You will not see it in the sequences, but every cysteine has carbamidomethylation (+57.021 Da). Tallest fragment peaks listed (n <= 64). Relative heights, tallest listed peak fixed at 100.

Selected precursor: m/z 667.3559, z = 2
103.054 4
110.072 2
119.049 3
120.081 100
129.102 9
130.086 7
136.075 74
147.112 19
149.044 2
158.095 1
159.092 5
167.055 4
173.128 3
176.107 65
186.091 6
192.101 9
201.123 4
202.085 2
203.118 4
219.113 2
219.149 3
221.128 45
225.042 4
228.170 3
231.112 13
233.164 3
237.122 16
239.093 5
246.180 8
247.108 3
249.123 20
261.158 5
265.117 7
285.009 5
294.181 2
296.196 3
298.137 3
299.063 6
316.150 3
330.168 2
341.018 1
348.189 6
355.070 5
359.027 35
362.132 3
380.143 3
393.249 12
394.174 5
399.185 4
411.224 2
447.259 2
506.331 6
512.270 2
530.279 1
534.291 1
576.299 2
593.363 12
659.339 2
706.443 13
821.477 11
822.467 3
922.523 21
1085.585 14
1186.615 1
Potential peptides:
1) FTYTDLSLFVK	almost certain
Mods: none | Calculated mass: 1332.6966 Da | Intensity explained: 70% | Backbone bonds with an ion: 9 of 10 | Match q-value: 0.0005 | Source protein: Aldolase (DASC09_009870, A0AAV5QGD9) | Protein positions: 169-179 | Order taken from the database: F1-T2
Marked peaks: 147.112 is y1, 246.180 is y2, 393.249 is y3, 506.331 is y4, 593.363 is y5, 706.443 is y6, 821.477 is y7, 922.523 is y8, 1085.585 is y9, 249.123 is b2, 129.102 is y1-H2O, 130.086 is y1-NH3, 228.170 is y2-H2O, 534.291 is y9-H2O 2+, 231.112 is b2-H2O, 394.174 is b3-H2O, 221.128 is a2, 173.128 is internal-LS-CO, 201.123 is internal-LS, 233.164 is internal-LF-CO, 237.122 is internal-TY-CO, 247.108 is internal-TY-H2O, 261.158 is internal-LF, 265.117 is internal-TY, 298.137 is internal-DLS-H2O, 316.150 is internal-DLS, 330.168 is internal-TDL, 348.189 is internal-SLF, 362.132 is internal-YTD-H2O, 380.143 is internal-YTD, 447.259 is internal-SLFV, 120.081 is immonium F, 136.075 is immonium Y

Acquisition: The origin of the sample is Saccharomycopsis capsularis. Conditions of this sample: strain: CBS5638; material: cells; treatment: sporulation; time: 24 days; medium: YM agar. Proteolysis was carried out with trypsin. What were the spectra measured on? Q Exactive. Note that fragments of known charge are reported as if singly charged.